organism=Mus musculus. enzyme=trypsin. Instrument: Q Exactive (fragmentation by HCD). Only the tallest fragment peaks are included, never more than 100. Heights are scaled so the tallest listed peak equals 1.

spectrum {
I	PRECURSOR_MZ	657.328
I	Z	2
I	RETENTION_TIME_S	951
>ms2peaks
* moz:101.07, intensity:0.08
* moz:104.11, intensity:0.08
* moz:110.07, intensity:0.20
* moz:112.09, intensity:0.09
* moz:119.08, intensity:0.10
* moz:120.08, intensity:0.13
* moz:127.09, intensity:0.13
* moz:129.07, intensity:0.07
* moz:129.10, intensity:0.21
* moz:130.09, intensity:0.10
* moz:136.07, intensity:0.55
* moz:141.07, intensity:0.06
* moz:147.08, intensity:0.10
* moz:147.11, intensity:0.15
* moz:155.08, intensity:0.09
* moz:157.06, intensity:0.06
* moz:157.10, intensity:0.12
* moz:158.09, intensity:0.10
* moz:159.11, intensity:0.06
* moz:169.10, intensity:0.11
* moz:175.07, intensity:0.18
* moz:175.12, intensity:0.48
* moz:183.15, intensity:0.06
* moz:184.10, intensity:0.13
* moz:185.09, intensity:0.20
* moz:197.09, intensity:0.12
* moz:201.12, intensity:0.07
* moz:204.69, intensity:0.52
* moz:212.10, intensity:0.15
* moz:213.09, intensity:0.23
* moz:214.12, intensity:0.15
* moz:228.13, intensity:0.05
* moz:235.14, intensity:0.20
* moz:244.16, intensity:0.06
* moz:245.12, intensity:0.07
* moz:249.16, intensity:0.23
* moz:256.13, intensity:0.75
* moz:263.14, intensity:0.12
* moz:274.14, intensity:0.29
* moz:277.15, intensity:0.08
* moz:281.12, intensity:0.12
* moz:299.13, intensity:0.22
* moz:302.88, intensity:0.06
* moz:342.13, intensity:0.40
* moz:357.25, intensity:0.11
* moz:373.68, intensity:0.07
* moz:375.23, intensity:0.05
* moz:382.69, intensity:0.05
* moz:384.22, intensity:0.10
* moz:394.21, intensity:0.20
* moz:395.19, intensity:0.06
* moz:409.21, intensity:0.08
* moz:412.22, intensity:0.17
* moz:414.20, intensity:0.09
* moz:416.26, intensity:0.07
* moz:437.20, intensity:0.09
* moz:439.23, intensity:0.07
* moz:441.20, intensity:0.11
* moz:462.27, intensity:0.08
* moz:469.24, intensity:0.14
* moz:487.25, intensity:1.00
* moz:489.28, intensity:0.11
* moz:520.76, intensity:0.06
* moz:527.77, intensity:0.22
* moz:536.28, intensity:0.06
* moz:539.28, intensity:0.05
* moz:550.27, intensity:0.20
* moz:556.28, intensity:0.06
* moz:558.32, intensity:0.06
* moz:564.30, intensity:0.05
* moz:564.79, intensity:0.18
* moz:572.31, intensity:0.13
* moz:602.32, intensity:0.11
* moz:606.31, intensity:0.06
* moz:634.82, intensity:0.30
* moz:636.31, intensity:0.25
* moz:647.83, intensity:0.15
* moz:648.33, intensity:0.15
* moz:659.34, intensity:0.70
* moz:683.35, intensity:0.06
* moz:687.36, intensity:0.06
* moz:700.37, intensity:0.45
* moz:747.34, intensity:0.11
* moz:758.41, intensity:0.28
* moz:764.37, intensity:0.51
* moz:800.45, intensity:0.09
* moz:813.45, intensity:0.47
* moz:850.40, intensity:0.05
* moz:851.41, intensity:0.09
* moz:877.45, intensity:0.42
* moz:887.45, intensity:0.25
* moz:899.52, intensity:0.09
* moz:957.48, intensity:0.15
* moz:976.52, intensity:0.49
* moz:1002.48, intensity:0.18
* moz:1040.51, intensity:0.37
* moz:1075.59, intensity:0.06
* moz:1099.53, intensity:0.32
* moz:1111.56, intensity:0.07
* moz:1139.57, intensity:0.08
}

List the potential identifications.
#1 SSVYLQM[Oxidation]NSLR (high, 99%)

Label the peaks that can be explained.
  175.12 y1 +R
  375.23 y3 +SL
  489.28 y4 +N
  636.31 y5 +M[Oxidation]
  764.37 y6 +Q
  382.69 y6++
  877.45 y7 +L
  439.23 y7++
  1040.51 y8 +Y
  520.76 y8++
  175.07 b2 +SS
  274.14 b3 +V
  437.20 b4 +Y
  158.09 y1-NH3
  700.37 y6-CH4SO
  747.34 y6-NH3
  373.68 y6-H2O++
  813.45 y7-CH4SO
  976.52 y8-CH4SO
  1075.59 y9-CH4SO
  157.06 b2-H2O
  256.13 b3-H2O
  147.08 a2
  409.21 a4
  648.33 p-H2O++
  101.07 immonium Q
  112.09 immonium R-NH3
  136.07 immonium Y

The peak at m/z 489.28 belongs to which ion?
The peak at m/z 489.28 is y4: the last 4 residues (NSLR), charge 1+.

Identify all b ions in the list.
b2, b3 and b4.

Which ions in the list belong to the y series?
y1, y3, y4, y5, y6, y7 and y8.

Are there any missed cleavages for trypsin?
No missed sites.